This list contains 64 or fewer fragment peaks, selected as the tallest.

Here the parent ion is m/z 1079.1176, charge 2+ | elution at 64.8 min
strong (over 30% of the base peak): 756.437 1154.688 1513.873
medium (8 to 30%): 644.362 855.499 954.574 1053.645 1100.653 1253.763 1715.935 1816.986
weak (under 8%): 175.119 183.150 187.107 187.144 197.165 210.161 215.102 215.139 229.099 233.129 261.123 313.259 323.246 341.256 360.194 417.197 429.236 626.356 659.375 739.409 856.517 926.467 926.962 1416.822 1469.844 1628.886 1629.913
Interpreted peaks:
- 175.119: y1
- 187.144: internal-IT-CO
- 210.161: b2-H2O
- 215.139: internal-IT
- 233.129: internal-PY-CO
- 261.123: internal-PY
- 313.259: a3
- 323.246: b3-H2O
- 341.256: b3
- 360.194: internal-PYV
- 417.197: internal-ITSD
- 626.356: b6-H2O
- 644.362: b6
- 659.375: internal-PYVTVV
- 739.409: y7-NH3
- 756.437: y7
- 855.499: y8
- 954.574: y9
- 1053.645: y10
- 1154.688: y11
- 1253.763: y12
- 1416.822: y13
- 1513.873: y14
- 1628.886: y15
- 1715.935: y16
- 1816.986: y17
Top candidate: KVITSDPYVTVVVPQATLAR
Estimated probability: 99%
Calculated monoisotopic mass: 2156.2205 Da | Error: +0.1 ppm | Order not shown by the fragments: K1-I3, P14-A19

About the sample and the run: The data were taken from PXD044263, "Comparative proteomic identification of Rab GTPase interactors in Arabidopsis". The sample material stems from Arabidopsis thaliana. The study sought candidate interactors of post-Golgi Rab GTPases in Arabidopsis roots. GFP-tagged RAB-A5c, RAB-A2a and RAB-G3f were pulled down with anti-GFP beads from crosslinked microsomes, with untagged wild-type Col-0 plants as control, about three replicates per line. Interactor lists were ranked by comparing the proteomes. For digestion, trypsin was used. These spectra were measured on Q Exactive.